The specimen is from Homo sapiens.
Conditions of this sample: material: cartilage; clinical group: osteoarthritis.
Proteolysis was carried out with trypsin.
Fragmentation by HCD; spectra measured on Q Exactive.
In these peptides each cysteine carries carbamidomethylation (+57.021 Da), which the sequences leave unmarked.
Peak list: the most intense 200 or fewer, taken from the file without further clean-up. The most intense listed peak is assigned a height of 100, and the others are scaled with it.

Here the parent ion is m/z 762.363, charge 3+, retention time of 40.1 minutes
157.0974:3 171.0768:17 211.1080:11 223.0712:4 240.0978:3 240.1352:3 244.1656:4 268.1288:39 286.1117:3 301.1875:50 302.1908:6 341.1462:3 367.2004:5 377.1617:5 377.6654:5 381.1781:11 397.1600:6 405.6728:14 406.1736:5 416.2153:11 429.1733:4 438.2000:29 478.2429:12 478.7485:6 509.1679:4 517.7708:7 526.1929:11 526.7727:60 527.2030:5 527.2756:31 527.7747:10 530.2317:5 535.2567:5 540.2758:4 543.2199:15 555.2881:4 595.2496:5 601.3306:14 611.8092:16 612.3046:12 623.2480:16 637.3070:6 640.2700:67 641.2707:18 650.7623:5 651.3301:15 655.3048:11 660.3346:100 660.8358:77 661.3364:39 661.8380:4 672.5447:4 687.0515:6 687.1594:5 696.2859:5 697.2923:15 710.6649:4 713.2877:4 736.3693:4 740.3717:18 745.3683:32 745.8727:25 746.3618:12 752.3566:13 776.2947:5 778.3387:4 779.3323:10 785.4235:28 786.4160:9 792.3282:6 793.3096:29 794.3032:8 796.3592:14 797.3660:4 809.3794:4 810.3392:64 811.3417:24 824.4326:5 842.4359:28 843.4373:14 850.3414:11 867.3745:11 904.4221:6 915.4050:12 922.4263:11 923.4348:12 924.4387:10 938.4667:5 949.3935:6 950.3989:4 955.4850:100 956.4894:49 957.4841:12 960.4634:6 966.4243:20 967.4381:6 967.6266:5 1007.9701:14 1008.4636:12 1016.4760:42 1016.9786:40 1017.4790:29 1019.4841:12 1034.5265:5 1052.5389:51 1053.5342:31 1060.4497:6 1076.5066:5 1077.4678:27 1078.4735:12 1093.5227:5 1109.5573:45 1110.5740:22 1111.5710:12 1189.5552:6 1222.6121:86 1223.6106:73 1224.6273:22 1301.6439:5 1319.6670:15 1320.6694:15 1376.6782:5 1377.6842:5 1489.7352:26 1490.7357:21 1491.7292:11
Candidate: VGPP(+15.99)GSNGNP(+15.99)GPP(+15.99)GPP(+15.99)GPSGKDGPK
Reliability: high
PTMs: oxidation on P4, oxidation on P10, oxidation on P13 and oxidation on P16
Molecular formula: C96H149N29O36
Intensity explained: 70%
Bonds covered: 17 of 24
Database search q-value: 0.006
Organism: Homo sapiens
Observed mass: 2284.067 Da
Annotated peaks: [(157.0974, "b(2)"), (171.0768, "internal-P(+15.99)G"), (211.1080, "internal-PP(+15.99)"), (244.1656, "y(2)"), (268.1288, "internal-GPP(+15.99)"), (301.1875, "y(3)"), (302.1908, "y(3) M+1"), (367.2004, "b(4)"), (381.1781, "internal-P(+15.99)GPP(+15.99)"), (416.2153, "y(4)"), (429.1733, "internal-P(+15.99)GSNG"), (438.2000, "internal-P(+15.99)GPP(+15.99)G"), (478.2429, "y(10) 2+"), (478.7485, "y(10) 2+ M+1"), (517.7708, "y(11)-H2O 2+"), (526.7727, "y(11) 2+"), (527.2756, "y(11) 2+ M+1"), (527.7747, "y(11) 2+ M+2"), (540.2758, "internal-P(+15.99)GPSGK"), (543.2199, "internal-P(+15.99)GSNGN"), (555.2881, "y(12) 2+"), (601.3306, "y(6)"), (611.8092, "y(13) 2+"), (651.3301, "y(14)-H2O 2+"), (660.3346, "y(14) 2+"), (660.8358, "y(14) 2+ M+1"), (661.3364, "y(14) 2+ M+2"), (661.8380, "y(14) 2+ M+3"), (736.3693, "y(16)-H2O 2+"), (745.3683, "y(16) 2+"), (745.8727, "y(16) 2+ M+1"), (778.3387, "b(9)-H2O"), (779.3323, "b(9)-NH3"), (785.4235, "y(8)"), (796.3592, "b(9)"), (797.3660, "b(9) M+1"), (824.4326, "y(9)-H2O"), (842.4359, "y(9)"), (843.4373, "y(9) M+1"), (922.4263, "y(20)-H2O 2+"), (938.4667, "y(10)-NH3"), (949.3935, "b(11)-NH3"), (950.3989, "b(11)-NH3 M+1"), (955.4850, "y(10)"), (956.4894, "y(10) M+1"), (957.4841, "y(10) M+2"), (966.4243, "b(11)"), (1007.9701, "y(22)-NH3 2+"), (1008.4636, "y(22)-NH3 2+ M+1"), (1016.4760, "y(22) 2+"), (1016.9786, "y(22) 2+ M+1"), (1017.4790, "y(22) 2+ M+2"), (1034.5265, "y(11)-H2O"), (1052.5389, "y(11)"), (1053.5342, "y(11) M+1"), (1093.5227, "y(24) 2+"), (1109.5573, "y(12)"), (1222.6121, "y(13)"), (1223.6106, "y(13) M+1"), (1301.6439, "y(14)-H2O"), (1319.6670, "y(14)"), (1320.6694, "y(14) M+1"), (1376.6782, "y(15)"), (1377.6842, "y(15) M+1"), (1489.7352, "y(16)"), (1490.7357, "y(16) M+1"), (1491.7292, "y(16) M+2")]